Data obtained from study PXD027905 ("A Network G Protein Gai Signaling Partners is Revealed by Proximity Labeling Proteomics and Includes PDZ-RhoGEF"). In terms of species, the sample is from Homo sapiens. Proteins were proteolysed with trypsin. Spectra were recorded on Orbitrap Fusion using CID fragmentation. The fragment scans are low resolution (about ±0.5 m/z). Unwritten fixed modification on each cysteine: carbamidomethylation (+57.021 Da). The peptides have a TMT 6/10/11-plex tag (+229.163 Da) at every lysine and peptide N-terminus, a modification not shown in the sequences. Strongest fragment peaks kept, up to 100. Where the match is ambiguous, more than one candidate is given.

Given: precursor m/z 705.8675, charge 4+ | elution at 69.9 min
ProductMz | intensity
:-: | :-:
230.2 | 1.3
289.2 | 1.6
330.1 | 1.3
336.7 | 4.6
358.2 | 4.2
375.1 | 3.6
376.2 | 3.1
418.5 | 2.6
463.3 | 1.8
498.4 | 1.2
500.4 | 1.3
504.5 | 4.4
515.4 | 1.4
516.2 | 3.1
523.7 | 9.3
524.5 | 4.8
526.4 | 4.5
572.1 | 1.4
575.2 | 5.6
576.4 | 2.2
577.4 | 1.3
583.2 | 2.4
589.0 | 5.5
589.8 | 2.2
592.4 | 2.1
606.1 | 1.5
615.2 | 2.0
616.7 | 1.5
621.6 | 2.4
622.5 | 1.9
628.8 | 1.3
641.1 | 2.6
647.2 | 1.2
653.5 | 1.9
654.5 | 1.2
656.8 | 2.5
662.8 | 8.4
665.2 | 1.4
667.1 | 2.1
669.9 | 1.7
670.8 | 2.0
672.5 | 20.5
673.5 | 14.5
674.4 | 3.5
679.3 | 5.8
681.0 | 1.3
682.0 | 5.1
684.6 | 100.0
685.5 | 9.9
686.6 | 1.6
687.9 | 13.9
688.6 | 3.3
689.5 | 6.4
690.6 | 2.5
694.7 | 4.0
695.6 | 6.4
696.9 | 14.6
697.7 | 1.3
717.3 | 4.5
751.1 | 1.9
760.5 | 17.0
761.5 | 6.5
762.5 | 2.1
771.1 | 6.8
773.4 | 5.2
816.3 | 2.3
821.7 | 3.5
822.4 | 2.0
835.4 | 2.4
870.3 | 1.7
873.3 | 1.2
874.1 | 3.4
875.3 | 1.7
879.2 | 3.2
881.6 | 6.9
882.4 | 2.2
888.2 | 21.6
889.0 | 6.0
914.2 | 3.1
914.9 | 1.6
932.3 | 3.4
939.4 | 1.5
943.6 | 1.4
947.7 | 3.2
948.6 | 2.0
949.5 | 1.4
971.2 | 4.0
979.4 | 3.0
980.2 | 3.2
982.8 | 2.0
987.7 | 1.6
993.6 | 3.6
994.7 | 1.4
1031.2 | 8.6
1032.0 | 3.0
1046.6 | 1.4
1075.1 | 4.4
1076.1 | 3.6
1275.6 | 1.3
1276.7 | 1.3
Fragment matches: [(504.5, "y2 +QK"), (672.5, "y4 +PA"), (523.7, "y7^2 +PNY"), (881.6, "y13^2"), (932.3, "y14^2 +T"), (982.8, "y15^2 +T"), (1031.2, "y16^2 +P"), (687.9, "y16^3"), (358.2, "b1 +Q"), (526.4, "b3 +PA"), (689.5, "b4 +Y"), (760.5, "b5 +A"), (771.1, "b12^2"), (888.2, "b14^2 +PH"), (993.6, "b16^2 +PN"), (662.8, "b16^3"), (1075.1, "b17^2 +Y"), (690.6, "b4 isotope"), (761.5, "b5 isotope")]
Assignment: QPAYAPTTTDHQPHPNYPAQK, 99%
Modifications: only the fixed ones; Formula: C121[13C]8H192N32[15N]2O37; Precursor error: +0.4 ppm; Intensity explained: 32%; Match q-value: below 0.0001; Observed mass: 2819.441 Da; Residues the ladder does not order: P2-A3, T9-Q12, P13-H14, P15-N16, P18-A19, Q20-K21